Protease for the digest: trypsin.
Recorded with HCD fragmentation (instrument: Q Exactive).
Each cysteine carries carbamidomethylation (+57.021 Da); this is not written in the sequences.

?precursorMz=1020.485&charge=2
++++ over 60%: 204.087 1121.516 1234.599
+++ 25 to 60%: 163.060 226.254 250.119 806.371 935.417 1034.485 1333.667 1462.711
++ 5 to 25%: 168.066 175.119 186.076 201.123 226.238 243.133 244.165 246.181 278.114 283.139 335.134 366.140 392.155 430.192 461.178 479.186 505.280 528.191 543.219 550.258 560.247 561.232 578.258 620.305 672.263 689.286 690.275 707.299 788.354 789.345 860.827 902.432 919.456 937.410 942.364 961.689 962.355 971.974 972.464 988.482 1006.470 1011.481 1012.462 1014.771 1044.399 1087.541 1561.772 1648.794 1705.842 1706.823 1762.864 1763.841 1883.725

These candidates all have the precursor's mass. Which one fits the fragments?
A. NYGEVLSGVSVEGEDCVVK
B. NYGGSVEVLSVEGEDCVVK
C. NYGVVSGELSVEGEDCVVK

Answer: B
How many b and y ions does each candidate match? 14 for A, 22 for B and 14 for C.

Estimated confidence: 0.99
Annotation: y10 (1121.516); b12 (1234.599); b8 (806.371); y8 (935.417); y13 (1462.711); y12 (1333.667); y9 (1034.485); a2 (250.119); b2 (278.114); b9 (919.456); y14 (1561.772); b6-H2O (560.247); y17 (1762.864); b8-NH3 (789.345); b7 (707.299); b7-NH3 (690.275); y4 (505.280); b5-H2O (461.178); b10-H2O (988.482); b6 (578.258); y16 (1705.842); precursor-H2O++ (1011.481); b9-NH3 (902.432); y2 (246.181); b3 (335.134); b5 (479.186); y5 (620.305); b4 (392.155); b11-H2O (1087.541); y15 (1648.794); b8-H2O (788.354); b10 (1006.470); a6 (550.258); int. LS (201.123); b6-NH3 (561.232); b7-H2O (689.286)